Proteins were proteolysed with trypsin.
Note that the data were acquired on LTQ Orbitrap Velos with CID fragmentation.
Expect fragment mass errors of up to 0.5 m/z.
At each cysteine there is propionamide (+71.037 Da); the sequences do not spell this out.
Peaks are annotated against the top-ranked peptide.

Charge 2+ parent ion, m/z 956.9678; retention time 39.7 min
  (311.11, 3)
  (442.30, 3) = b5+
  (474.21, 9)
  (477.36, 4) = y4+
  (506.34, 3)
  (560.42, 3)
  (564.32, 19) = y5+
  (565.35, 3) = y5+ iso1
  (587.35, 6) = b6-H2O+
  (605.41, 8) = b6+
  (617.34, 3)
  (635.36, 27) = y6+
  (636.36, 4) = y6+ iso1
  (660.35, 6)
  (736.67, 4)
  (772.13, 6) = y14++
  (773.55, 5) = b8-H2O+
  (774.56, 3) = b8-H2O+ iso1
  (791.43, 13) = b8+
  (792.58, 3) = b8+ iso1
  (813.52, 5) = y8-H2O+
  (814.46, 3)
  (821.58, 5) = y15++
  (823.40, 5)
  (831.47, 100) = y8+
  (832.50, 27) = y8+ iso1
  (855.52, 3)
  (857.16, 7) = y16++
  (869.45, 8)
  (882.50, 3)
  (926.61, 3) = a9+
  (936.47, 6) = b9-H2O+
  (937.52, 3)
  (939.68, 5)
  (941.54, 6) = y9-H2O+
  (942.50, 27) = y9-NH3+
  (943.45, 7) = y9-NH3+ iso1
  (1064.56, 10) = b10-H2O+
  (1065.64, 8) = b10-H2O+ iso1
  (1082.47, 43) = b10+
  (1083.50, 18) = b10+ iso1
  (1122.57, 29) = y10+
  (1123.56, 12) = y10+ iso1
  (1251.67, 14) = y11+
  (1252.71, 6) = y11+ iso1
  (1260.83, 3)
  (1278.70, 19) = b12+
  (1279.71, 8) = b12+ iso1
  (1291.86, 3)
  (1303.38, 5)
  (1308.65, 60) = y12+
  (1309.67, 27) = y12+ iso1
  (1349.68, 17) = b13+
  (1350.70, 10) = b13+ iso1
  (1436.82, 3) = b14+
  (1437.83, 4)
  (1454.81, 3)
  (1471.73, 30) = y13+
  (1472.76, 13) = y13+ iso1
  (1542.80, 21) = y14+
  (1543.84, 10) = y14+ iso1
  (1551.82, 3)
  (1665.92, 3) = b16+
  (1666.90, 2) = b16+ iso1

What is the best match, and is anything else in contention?
1) LSAVAYGEYQPVASNDTK (confidence 99%)

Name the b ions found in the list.
b5, b6, b8, b10, b12, b13, b14 and b16.